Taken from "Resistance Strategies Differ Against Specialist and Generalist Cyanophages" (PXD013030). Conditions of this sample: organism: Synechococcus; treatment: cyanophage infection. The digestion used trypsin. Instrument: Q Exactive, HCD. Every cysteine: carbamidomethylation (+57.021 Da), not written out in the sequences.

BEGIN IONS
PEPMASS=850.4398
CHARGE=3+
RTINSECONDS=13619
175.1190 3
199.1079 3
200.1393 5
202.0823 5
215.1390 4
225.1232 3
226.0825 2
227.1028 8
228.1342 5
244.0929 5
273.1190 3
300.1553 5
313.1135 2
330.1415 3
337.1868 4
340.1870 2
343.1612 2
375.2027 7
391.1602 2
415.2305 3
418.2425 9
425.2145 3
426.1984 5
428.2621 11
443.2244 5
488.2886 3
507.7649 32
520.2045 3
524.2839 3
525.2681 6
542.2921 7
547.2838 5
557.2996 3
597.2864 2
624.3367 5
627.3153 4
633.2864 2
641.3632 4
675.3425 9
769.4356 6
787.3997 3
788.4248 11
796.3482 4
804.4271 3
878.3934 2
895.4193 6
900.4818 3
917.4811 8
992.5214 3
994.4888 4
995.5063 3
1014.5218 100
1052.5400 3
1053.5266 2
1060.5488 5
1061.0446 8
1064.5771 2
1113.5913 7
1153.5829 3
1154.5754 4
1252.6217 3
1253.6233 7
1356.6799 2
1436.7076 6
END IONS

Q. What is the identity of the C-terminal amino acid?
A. Arginine [R].

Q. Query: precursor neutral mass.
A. The expression (m/z − 1.00728) × 3 evaluates to 2548.298 Da.

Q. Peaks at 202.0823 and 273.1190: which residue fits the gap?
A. The gap is 71.0367, which matches alanine (A), residue mass 71.0371.

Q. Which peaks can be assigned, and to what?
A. y1 +R at 175.1190, y4 +GSV at 418.2425, y5 +E at 547.2838, y6 +Q at 675.3425, y7 +I at 788.4248, y9 +PE at 1014.5218, y9++ at 507.7649, y10 +V at 1113.5913, y10++ at 557.2996, y12 +NE at 1356.6799, b2 +SN at 202.0823, b3 +A at 273.1190, b4 +G at 330.1415, b5 +L at 443.2244, b6 +V at 542.2921, b7 +V at 641.3632, b8 +Y at 804.4271, b10 +LF at 1064.5771, b13 +ENE at 1436.7076, y17-H2O++ at 995.5063, b4-NH3 at 313.1135, b5-H2O at 425.2145, b5-NH3 at 426.1984, b6-H2O at 524.2839, b6-NH3 at 525.2681, b7-NH3 at 624.3367, b8-NH3 at 787.3997, b9-NH3 at 900.4818, a5 at 415.2305, int PE-CO at 199.1079, int EN-H2O at 226.0825, int PE at 227.1028, int EN at 244.0929, int PEI at 340.1870, int NEV at 343.1612, int FEN at 391.1602, int FENE at 520.2045, int PEIQE at 597.2864

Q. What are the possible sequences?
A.
1) SNAGLVVYLFENEVPEIQEGSVR | 98%

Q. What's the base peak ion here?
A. The ion y9 gives the peak at m/z 1014.5218; it corresponds to the last 9 residues (PEIQEGSVR), charge 1+.